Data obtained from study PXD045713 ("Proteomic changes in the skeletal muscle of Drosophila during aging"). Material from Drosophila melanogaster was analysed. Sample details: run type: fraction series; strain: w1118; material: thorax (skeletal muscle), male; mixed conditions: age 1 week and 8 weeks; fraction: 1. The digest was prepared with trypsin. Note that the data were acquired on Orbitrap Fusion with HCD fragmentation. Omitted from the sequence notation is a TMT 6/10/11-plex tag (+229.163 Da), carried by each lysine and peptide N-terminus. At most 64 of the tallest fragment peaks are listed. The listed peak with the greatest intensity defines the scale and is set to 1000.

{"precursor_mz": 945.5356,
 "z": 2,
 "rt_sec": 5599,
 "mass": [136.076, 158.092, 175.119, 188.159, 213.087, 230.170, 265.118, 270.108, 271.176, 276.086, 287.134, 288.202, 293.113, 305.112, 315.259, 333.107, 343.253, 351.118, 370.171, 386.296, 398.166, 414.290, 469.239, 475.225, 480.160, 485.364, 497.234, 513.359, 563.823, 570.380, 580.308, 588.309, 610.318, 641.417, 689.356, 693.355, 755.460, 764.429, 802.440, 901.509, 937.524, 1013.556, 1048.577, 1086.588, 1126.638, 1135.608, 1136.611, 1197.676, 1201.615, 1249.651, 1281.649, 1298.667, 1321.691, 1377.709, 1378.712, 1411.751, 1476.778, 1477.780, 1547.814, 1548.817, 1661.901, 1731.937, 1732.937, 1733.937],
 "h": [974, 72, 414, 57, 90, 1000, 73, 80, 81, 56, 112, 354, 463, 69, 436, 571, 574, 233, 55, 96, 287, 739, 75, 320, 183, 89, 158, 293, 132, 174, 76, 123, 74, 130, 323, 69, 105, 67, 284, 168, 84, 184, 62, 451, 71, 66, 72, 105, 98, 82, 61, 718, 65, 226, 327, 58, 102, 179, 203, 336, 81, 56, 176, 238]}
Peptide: IAVGANSGNLAIYELR (very strong, 99%)
Modified residues: only the fixed ones
Elemental formula: C81[13C]4H141N22[15N]O25
Calculated mass: 1889.0574 Da
Matched intensity: 62%
Backbone bonds with an ion: 13 of 15
Order not shown by the fragments: G8-N9, Y13-E14
Ion assignments:
m/z 136.076: imm. Y
m/z 158.092: y1-NH3+
m/z 175.119: y1+
m/z 230.170: cleaved tag
m/z 265.118: int YE-CO
m/z 271.176: y2-NH3+
m/z 288.202: y2+
m/z 293.113: int YE
m/z 315.259: a1+
m/z 343.253: b1+
m/z 386.296: a2+
m/z 414.290: b2+
m/z 485.364: a3+
m/z 513.359: b3+
m/z 570.380: b4+
m/z 580.308: y4+
m/z 641.417: b5+
m/z 689.356: y13++
m/z 755.460: b6+
m/z 764.429: y6+
m/z 1013.556: b9+
m/z 1048.577: y9+
m/z 1126.638: b10+
m/z 1135.608: y10+
m/z 1136.611: y10+ M+1
m/z 1197.676: b11+
m/z 1249.651: y11+
m/z 1377.709: y13+
m/z 1378.712: y13+ M+1
m/z 1476.778: y14+
m/z 1477.780: y14+ M+1
m/z 1547.814: y15+
m/z 1548.817: y15+ M+1